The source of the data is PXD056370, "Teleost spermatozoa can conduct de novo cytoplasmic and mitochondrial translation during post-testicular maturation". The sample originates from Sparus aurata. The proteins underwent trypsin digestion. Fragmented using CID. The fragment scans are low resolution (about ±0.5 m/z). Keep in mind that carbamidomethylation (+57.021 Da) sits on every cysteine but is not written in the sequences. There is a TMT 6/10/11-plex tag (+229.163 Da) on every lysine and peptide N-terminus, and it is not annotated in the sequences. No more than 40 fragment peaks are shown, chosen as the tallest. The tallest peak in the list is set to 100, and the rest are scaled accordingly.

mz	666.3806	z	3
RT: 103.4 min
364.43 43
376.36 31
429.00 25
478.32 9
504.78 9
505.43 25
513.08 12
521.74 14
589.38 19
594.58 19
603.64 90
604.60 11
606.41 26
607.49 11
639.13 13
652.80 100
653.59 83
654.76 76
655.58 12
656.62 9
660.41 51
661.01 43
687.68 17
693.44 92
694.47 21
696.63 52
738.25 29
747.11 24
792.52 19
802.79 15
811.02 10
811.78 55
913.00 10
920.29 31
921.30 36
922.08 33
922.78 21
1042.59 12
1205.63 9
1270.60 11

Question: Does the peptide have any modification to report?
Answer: No, there is none to report.

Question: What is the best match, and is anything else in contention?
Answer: LLRDEVSYVSTEK
Estimated probability: 0.99

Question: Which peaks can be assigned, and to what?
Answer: b4^2 (364.43), y1 (376.36), b5^2 (429.00), y6^2 or b6^2 (478.32), y2 (505.43), b7-H2O^2 or y7-H2O^2 (513.08), y7^2 or b7^2 (521.74), y3-NH3 (589.38), b8-H2O^2 or b3-H2O (594.58), b8^2 (603.64), y3 (606.41), y3 isotope (607.49), b9^2 (652.80), p-H2O^3 (660.41), y4 (693.44), y4 isotope (694.47), b10^2 (696.63), b11^2 (747.11), y5 (792.52), b12^2 (811.78), y7 or b7 (1042.59), b8 (1205.63), y9 (1270.60)

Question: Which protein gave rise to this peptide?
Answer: Mitochondria-eating protein (SPATA18, A0A671YB77), residues 202 to 214.

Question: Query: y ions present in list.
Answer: y1, y2, y3, y4, y5 and y9.

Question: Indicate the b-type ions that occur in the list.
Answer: b4, b5, b8, b9, b10, b11 and b12.